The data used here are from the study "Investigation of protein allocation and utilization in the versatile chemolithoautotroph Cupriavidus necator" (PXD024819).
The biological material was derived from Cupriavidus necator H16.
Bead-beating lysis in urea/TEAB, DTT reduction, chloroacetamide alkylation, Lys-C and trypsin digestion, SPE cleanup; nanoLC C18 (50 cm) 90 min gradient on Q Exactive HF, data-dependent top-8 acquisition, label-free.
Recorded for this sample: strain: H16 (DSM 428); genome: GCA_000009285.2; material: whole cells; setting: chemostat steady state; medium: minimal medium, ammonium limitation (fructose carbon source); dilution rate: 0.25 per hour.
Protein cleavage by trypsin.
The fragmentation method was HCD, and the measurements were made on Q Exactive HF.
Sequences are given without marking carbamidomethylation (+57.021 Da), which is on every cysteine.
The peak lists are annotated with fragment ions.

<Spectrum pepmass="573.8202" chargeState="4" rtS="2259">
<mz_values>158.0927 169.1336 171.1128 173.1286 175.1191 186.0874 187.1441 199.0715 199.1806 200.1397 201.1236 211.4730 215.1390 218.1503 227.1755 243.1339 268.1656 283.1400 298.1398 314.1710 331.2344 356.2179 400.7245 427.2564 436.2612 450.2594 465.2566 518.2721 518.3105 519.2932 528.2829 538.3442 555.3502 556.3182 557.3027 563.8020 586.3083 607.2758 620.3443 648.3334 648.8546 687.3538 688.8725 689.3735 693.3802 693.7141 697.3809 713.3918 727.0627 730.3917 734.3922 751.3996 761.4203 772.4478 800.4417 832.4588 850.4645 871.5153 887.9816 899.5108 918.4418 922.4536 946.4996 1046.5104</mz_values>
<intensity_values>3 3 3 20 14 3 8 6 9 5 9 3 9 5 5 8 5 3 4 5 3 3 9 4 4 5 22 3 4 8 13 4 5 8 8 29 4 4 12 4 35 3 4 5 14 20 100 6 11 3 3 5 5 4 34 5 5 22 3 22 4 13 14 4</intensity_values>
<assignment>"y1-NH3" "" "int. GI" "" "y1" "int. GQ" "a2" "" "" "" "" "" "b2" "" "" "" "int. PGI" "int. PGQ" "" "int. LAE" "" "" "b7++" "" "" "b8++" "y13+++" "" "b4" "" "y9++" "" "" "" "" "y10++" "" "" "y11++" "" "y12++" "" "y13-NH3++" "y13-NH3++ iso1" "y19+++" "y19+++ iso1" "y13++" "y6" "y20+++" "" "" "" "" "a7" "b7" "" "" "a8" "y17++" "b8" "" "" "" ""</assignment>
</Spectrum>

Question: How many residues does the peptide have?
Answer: 21 residues.

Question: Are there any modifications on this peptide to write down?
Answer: No, nothing to report.

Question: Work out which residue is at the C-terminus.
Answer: Arginine, R.

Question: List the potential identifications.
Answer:
#1 LTFRPGQVPGIAGERPQLAER (99%)

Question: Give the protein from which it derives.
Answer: Hydrogenase expression/formation protein HoxV (hoxV, P31914), residues 11 to 31.